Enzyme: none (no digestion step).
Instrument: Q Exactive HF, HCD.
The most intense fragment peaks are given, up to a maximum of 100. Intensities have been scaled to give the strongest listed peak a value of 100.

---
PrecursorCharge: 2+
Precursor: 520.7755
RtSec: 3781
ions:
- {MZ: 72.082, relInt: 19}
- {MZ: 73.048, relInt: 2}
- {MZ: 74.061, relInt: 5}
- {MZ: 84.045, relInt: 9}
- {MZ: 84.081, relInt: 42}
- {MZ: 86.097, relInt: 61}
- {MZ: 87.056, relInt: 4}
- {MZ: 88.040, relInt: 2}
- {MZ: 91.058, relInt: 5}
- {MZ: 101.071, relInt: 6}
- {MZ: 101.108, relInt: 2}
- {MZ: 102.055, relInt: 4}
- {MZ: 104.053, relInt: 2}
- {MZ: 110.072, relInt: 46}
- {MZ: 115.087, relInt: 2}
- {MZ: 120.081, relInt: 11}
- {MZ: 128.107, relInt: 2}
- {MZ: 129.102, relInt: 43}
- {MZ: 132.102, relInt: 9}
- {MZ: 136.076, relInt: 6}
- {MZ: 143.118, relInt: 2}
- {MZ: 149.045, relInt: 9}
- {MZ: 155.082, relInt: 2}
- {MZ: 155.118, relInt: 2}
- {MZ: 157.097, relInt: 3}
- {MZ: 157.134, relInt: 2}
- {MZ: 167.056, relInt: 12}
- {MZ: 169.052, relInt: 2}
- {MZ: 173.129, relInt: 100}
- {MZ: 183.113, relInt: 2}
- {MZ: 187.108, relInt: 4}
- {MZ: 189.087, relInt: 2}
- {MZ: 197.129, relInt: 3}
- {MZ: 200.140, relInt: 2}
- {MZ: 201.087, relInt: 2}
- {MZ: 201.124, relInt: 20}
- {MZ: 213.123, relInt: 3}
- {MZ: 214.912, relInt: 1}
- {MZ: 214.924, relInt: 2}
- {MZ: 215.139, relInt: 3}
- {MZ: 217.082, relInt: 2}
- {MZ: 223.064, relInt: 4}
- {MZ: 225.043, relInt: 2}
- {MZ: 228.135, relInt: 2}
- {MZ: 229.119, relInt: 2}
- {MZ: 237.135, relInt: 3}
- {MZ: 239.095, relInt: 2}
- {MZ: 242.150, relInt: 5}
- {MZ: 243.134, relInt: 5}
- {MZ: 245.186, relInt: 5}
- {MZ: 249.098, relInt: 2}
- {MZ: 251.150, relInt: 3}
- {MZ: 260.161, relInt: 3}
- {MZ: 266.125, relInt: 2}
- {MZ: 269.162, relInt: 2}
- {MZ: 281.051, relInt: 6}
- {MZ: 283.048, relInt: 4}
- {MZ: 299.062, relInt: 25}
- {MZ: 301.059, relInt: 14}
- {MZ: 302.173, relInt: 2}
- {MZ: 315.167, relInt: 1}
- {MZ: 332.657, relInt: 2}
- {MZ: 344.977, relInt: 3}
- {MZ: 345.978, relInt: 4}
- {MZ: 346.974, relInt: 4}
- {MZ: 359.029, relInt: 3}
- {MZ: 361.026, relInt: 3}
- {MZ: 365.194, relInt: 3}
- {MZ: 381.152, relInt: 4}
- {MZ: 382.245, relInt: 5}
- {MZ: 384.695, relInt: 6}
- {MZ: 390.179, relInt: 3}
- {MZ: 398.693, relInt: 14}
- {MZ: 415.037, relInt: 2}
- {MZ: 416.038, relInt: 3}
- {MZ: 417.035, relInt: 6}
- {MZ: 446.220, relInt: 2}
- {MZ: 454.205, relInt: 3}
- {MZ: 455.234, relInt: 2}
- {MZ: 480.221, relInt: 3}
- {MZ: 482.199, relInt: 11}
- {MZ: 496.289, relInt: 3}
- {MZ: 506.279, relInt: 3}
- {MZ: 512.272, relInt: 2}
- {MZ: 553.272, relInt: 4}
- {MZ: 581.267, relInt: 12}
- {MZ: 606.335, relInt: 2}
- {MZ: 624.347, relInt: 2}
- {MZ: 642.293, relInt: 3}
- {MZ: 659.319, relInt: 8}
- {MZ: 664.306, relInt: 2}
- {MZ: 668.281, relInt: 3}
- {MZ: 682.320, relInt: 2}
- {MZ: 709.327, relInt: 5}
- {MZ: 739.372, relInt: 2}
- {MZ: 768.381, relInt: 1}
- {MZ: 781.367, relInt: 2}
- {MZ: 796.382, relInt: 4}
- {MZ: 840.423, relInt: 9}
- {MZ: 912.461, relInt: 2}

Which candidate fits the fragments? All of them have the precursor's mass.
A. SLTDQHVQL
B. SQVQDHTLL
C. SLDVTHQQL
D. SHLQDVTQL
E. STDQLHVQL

A, SLTDQHVQL. Matches among the b and y ions: 9 for A, 4 for B, 4 for C, 3 for D and 5 for E.

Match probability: 0.99
Annotation: {"immonium V": 72.082, "immonium T": 74.061, "immonium Q-NH3": 84.045, "immonium L/I": 86.097, "immonium D": 88.040, "immonium Q": 101.071, "immonium H": 110.072, "y1": 132.102, "a2": 173.129, "b2-H2O": 183.113, "int. TD-CO": 189.087, "int. LT-H2O": 197.129, "b2": 201.124, "int. LT": 215.139, "int. TD": 217.082, "int. VQ": 228.135, "int. HV": 237.135, "y2-H2O": 242.150, "y2-NH3": 243.134, "y2": 260.161, "int. QH": 266.125, "b3": 302.173, "b6-H2O++": 332.657, "int. QHV": 365.194, "int. DQH": 381.152, "b8-H2O++": 446.220, "int. DQHV": 480.221, "int. TDQH": 482.199, "y4": 496.289, "y5": 624.347, "b6-H2O": 664.306, "b6": 682.320, "y6": 739.372, "y7": 840.423}
Probable co-eluting peptide: KADMNVHLL, 2+, precursor 520.78. Ions: b2 200.140, y2 245.186, b3 315.167, y3 382.245, b6 659.319, b7 796.382, y8 912.461